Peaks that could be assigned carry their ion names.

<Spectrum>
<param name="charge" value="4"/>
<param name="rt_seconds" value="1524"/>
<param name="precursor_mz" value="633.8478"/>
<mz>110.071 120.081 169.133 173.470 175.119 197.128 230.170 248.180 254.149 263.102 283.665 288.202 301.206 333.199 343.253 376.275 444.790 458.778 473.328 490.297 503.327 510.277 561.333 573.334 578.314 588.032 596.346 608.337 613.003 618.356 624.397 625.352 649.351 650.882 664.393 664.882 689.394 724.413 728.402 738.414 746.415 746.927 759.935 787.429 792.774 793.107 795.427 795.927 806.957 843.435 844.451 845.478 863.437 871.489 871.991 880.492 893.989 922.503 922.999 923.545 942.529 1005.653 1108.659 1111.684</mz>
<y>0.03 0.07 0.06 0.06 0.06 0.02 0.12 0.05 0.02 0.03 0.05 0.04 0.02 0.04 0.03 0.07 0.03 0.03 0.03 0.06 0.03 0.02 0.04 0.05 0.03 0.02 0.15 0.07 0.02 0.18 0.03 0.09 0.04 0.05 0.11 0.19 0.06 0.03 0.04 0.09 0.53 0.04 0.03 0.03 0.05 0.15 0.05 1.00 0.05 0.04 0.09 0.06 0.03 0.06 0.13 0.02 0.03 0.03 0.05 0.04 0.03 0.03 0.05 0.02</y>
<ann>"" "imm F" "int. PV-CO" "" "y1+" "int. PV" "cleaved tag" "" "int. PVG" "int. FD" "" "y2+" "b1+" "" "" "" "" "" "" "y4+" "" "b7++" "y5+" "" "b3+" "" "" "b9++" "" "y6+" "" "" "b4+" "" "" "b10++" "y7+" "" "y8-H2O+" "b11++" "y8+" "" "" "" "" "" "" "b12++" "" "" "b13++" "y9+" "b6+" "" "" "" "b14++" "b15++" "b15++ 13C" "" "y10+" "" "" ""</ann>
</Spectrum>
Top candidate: [+229.1629]-AYNAVDRPVIFDPVGAGATTIR (very high, 99%)
Chemical formula: C111[13C]4H183N30[15N]O33 | Calculated monoisotopic mass: 2531.3699 Da | Precursor error: -3.1 ppm | Share of listed intensity explained: 64% | Backbone bonds with an ion: 17 of 21 | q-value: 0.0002 | Protein: Thiamine biosynthetic bifunctional enzyme-like protein (CTHT_0024040, G0S545) | Location: 346-367 | Protein's organism: Chaetomium thermophilum | Precursor neutral mass: 2531.362 Da

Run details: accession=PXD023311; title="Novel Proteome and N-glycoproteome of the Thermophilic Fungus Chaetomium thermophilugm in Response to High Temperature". The sample was taken from Thermochaetoides thermophila. Digested with trypsin. Acquisition details: instrument Q Exactive Plus, fragmentation HCD.